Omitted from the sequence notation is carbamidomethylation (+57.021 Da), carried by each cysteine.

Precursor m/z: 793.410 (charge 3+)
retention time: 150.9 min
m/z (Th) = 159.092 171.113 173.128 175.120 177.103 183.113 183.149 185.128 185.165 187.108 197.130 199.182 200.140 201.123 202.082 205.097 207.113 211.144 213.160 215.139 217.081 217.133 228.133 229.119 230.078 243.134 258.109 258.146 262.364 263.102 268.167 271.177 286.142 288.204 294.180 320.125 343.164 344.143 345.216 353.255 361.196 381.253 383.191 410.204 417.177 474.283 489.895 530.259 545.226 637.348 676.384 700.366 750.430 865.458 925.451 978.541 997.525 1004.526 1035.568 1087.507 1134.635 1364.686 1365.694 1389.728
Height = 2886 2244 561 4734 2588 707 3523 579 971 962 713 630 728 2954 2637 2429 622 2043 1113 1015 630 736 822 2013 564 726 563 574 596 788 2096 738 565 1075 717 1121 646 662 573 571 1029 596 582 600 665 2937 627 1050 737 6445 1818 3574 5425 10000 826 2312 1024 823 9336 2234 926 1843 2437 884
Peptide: GFDPLGLSNIDDVGIDLYWLR
Conf.: confident
Chemical formula: C110H164N26O33
Calculated monoisotopic mass: 2377.1954 Da
Measured neutral mass: 2377.208 Da
Fragment matches: 159.092 (immonium W) | 171.113 (int(LG)) | 173.128 (int(LS-28)) | 175.120 (y1) | 177.103 (a2) | 183.113 (int(LS-18)) | 183.149 (int(PL-28)) | 200.140 (int(NI-28)) | 201.123 (int(LS)) | 202.082 (int(SN)) | 205.097 (b2) | 211.144 (int(PL)) | 228.133 (int(NI)) | 229.119 (int(ID)) | 258.146 (int(GLS)) | 263.102 (int(FD)) | 268.167 (int(PLG)) | 271.177 (y2-17) | 286.142 (int(GID)) | 288.204 (y2) | 320.125 (b3) | 343.164 (int(NID)) | 344.143 (int(IDD)) | 381.253 (int(PLGL)) | 383.191 (int(DPLG)) | 417.177 (b4) | 474.283 (y3) | 530.259 (b5) | 637.348 (y4) | 700.366 (b7) | 750.430 (y5) | 865.458 (y6) | 978.541 (y7) | 1035.568 (y8) | 1134.635 (y9) | 1364.686 (y11) | 1365.694 (y11 M+1)

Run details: The sample: organism: Thalassiosira pseudonana; strain: CCMP1335; material: whole cells; treatment: cobalt added (no zinc); time: log phase; medium: EDTA-buffered trace metal seawater medium. The peptides come from proteins digested with trypsin. Note that the instrument was Q Exactive.